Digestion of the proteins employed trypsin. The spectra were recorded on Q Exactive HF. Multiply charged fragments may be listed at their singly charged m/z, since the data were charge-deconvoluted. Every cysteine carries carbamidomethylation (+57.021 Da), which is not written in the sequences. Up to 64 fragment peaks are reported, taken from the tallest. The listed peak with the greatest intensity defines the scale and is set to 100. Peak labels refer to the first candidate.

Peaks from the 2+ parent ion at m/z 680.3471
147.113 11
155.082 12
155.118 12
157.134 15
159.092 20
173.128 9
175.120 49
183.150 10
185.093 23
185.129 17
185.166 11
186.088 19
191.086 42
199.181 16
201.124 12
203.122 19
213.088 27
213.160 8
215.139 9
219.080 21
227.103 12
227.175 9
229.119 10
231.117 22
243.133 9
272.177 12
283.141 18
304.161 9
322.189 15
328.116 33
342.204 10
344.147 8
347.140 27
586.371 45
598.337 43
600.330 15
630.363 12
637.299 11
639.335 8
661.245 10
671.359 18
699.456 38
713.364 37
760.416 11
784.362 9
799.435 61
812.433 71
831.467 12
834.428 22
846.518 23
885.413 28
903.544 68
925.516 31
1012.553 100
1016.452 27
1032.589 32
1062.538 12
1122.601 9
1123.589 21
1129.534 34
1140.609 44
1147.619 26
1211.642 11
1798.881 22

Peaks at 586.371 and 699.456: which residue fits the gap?
Here the gap is 113.085, a match for leucine or isoleucine (L/I) with its residue mass of 113.084.

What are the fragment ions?
175.120 y1 +R, 586.371 y5, 699.456 y6 +I, 846.518 y7 +F, 903.544 y8 +G, 1032.589 y9 +E, 1147.619 y10 +D, 213.088 b2 +DP, 328.116 b3 +D, 661.245 b6 +EGF, 185.093 a2

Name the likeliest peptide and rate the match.
DPDEGFIGQLIR, 0.98
Probable co-eluting peptide: M[Oxidation]AQSIVDYIFR (2+), giving 219.080 b2, 322.189 y2, 347.140 b3, 598.337 y4, 713.364 y5, 812.433 y6, 925.516 y7, 1012.553 y8, 1140.609 y9, 1211.642 y10